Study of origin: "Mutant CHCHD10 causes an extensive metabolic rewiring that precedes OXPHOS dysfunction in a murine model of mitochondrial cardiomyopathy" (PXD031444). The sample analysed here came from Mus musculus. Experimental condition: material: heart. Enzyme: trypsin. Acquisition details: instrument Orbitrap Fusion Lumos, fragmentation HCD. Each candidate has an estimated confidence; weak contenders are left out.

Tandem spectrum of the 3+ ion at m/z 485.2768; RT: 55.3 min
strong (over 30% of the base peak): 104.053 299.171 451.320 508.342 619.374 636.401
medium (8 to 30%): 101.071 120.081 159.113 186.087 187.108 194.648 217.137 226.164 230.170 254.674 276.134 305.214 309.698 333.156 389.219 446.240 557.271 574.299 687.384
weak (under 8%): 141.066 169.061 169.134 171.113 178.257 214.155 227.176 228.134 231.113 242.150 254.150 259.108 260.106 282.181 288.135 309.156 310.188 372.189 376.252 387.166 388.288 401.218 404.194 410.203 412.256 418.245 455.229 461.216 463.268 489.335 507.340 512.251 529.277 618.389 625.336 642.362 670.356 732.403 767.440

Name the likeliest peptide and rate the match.
IGQFQLMQGK(tmtpro), confident

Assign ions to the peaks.
508.342 [y(2)], 619.374 [y(3)-17], 451.320 [y(1)], 104.053 [imm(M)], 636.401 [y(3)], 299.171 [b(3)], 276.134 [int. QF], 186.087 [int. GQ], 101.071 [imm(Q)], 574.299 [b(5)], 226.164 [y(1)^2], 305.214 [intact tag], 389.219 [int. FQL], 446.240 [b(4)], 254.674 [y(2)^2], 557.271 [b(5)-17], 333.156 [int. GQF], 687.384 [b(6)], 120.081 [imm(F)], 260.106 [int. MQ], 171.113 [b(2)], 767.440 [y(4)], 670.356 [b(6)-17], 618.389 [y(3)-18], 214.155 [int. QL-28], 310.188 [y(3)-17^2], 418.245 [a(4)], 461.216 [int. GQFQ], 242.150 [int. QL], 642.362 [y(8)^2], 404.194 [int. QFQ]